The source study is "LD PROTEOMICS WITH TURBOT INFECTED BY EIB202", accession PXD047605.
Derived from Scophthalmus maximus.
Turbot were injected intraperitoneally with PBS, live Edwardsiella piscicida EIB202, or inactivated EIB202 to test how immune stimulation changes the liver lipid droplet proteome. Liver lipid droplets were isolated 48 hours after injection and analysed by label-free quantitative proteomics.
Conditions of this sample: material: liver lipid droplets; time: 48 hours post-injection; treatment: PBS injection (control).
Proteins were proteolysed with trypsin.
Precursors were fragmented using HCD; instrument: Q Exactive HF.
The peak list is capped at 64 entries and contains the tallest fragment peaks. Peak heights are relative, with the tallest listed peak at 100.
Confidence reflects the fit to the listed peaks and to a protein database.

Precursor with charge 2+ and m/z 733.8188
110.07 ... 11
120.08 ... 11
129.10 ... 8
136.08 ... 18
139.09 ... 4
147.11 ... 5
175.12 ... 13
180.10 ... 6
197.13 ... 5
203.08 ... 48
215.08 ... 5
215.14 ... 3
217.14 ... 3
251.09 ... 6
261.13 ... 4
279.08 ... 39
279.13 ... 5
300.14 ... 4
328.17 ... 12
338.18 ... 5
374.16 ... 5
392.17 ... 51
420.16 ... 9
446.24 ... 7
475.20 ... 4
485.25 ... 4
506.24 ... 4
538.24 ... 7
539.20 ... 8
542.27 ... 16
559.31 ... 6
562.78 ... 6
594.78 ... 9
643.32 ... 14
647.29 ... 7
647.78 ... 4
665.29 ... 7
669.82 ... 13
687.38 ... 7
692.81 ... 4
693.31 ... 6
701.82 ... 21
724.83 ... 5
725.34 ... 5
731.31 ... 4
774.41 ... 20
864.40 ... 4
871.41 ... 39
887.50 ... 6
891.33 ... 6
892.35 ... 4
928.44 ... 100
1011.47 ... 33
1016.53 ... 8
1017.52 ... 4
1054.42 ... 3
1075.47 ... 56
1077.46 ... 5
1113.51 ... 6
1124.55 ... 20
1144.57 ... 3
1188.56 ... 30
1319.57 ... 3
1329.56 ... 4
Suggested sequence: M[Oxidation]MLM[Oxidation]GPMTGFYR
Chance of being right: 70%
Also possible: MM[Oxidation]LM[Oxidation]GPMTGFYR (25%)
Neutral mass: 1465.623 Da
What each peak is for the first candidate:
928.44	y8
1075.47	y9
392.17	b3
279.08	b2
871.41	y7
1011.47	y9-CH4SO
1188.56	y10
701.82	p-CH4SO²⁺
1124.55	y10-CH4SO
136.08	immonium Y
542.27	y4
643.32	y5
175.12	y1
328.17	b3-CH4SO
120.08	immonium F
594.78	y10²⁺
539.20	b4
538.24	y9²⁺
562.78	y10-CH4SO²⁺
251.09	a2
215.08	b2-CH4SO
374.16	b3-H2O
338.18	y2
261.13	internal LM[Oxidation]
506.24	y9-CH4SO²⁺
485.25	y3
Likely interfering peptide: VAHM[Oxidation]EFC[Carbamidomethyl]YQELSQLAAER, 3+, precursor 733.34. Ions: y4 446.24, y6 687.38, y7 774.41, y8 887.50, y9 1016.53